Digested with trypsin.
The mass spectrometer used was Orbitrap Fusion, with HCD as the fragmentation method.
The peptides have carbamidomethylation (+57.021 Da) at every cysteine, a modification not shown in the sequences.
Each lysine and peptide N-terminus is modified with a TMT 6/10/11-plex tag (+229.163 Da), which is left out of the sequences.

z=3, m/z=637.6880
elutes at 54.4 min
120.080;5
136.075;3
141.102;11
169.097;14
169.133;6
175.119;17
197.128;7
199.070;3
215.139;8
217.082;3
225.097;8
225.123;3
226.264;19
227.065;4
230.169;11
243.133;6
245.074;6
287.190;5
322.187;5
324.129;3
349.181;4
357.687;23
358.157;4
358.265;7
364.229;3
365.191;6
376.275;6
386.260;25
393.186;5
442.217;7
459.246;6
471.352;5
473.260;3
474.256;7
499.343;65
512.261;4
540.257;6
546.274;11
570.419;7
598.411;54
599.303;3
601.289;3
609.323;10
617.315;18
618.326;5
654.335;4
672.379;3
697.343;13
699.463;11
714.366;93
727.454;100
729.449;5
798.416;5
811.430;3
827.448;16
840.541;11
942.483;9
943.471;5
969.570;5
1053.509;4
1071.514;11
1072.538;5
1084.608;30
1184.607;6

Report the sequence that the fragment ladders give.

The precursor appears at m/z 637.6880 with charge 3+; its neutral mass is 1910.042 Da.

Stepping through the y ions from the C-terminus, beginning from water plus a proton (19.018):
y1 175.119: +156.101 = R
y2 322.187: +147.068 = F
y3 459.246: +137.059 = H
y4 546.274: +87.028 = S
y5 617.315: +71.041 = A
y6 714.366: +97.051 = P
y7 827.448: +113.082 = L/I
y8 942.483: +115.035 = D
y9 1071.514: +129.031 = E
y10 1184.607: +113.093 = L/I
From the end of the y ladder to the whole peptide (MH+): 726.44 = an unassigned stretch

Start at 1.007 (a proton) and follow the b series from the N-terminus:
b1 287.190: +286.183 = G with the terminal +229.16
b2 386.260: +99.070 = V
b3 499.343: +113.083 = L/I
b4 598.411: +99.068 = V
b5 727.454: +129.043 = E
b6 840.541: +113.087 = L/I
b8 1084.608: +244.067 = maybe D + E; order not shown

So the match is GVLVEIEDLPASHFR, and its mass works out to 1910.046 Da. Caveat: nothing in these steps tells L from I.

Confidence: 99%
Interpreted peaks:
y1 175.119
y2 322.187
y3 459.246
y4 546.274
y5 617.315
y6 714.366
y6^2 357.687
y7 827.448
y8 942.483
y9 1071.514
y10 1184.607
b1 287.190
b2 386.260
b3 499.343
b4 598.411
b5 727.454
b6 840.541
b8 1084.608
y3-17 442.217
y5-18 599.303
y6-17 697.343
y9-18 1053.509
a2 358.265
a3 471.352
a4 570.419
a5 699.463
internal-PA-28 141.102
internal-PA 169.097
internal-EI-28 215.139
internal-SH 225.097
internal-EI-18 225.123
internal-EI 243.133
internal-IED 358.157
internal-PASH 393.186
internal-PASHF 540.257
imm. F 120.080
whole tag 230.169